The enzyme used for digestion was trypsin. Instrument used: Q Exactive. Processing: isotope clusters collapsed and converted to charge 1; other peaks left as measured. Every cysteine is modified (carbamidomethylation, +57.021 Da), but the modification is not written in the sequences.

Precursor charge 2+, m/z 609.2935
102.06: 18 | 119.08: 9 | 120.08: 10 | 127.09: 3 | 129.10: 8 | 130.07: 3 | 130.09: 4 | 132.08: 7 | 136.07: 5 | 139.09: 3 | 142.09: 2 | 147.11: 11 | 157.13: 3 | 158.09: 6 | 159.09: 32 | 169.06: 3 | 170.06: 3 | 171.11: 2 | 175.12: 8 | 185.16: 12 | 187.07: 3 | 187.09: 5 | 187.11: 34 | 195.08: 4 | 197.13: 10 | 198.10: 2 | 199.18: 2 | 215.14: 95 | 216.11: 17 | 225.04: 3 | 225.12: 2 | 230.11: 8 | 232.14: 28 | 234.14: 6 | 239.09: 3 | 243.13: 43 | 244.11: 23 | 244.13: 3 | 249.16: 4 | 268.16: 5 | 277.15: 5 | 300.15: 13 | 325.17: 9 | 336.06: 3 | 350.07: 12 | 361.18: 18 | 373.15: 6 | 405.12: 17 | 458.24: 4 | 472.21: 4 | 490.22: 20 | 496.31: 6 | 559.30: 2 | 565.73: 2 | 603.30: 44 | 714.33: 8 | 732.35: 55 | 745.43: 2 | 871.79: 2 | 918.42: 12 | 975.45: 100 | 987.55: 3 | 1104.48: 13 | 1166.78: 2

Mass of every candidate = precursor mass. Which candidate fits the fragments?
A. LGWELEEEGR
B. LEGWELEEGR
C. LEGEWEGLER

Pick B, LEGWELEEGR.

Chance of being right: 99%
Annotated peaks: [(175.12, "y1"), (232.14, "y2"), (361.18, "y3"), (490.22, "y4"), (603.30, "y5"), (732.35, "y6"), (918.42, "y7"), (975.45, "y8"), (1104.48, "y9"), (243.13, "b2"), (300.15, "b3"), (158.09, "y1-NH3"), (472.21, "y4-H2O"), (714.33, "y6-H2O"), (225.12, "b2-H2O"), (215.14, "a2"), (169.06, "internal-EG-H2O"), (187.07, "internal-EG"), (216.11, "internal-GW-CO"), (244.11, "internal-GW"), (373.15, "internal-EGW"), (102.06, "imm E"), (159.09, "imm W")]